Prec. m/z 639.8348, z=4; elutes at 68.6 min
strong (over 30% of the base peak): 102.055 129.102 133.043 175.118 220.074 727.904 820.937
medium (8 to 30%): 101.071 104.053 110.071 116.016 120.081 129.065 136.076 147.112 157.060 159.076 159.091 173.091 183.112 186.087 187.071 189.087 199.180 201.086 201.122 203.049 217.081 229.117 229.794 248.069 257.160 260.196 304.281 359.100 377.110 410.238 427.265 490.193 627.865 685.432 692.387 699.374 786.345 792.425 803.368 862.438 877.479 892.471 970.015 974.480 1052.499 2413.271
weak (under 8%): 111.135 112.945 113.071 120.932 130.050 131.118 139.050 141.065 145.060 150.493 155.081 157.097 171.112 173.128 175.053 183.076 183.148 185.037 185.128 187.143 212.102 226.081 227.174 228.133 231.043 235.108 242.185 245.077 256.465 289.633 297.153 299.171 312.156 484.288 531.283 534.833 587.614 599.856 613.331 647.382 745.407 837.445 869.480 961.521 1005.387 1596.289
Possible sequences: {"C[Carbamidomethyl]SELKGQLGEAEGENLRLQGLVR": "99%"}
Chemical formula: C106H182N34O37S
Theoretical neutral mass: 2555.3126 Da
Bonds covered: 13 of 22
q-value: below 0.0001
Peak assignments: 101.071 (imm Q), 102.055 (imm E), 133.043 (a1+), 175.118 (y1+), 220.074 (a2+), 248.069 (b2+), 257.160 (y2-NH3+), 299.171 (internal-GQL), 359.100 (b3-H2O+), 377.110 (b3+), 427.265 (y4-NH3+), 490.193 (b4+), 534.833 (y9++), 627.865 (y11++), 685.432 (y6+), 692.387 (y12++), 727.904 (y13++), 786.345 (b7-NH3+), 792.425 (y14++), 803.368 (b7+), 820.937 (y15++), 877.479 (y16++), 970.015 (y18++)

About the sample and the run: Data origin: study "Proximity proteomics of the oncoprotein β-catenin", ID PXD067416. The sample under study is from Homo sapiens. Experimental condition: strain: HEK293T; material: cells, streptavidin pull-down of biotinylated proteins; treatment: biotin; dose: 500 µM biotin; time: 3 h biotin labelling; medium: DMEM with 10% fetal bovine serum. The protein sample was treated with trypsin for digestion. Fragmentation by HCD; spectra measured on LTQ Orbitrap Velos.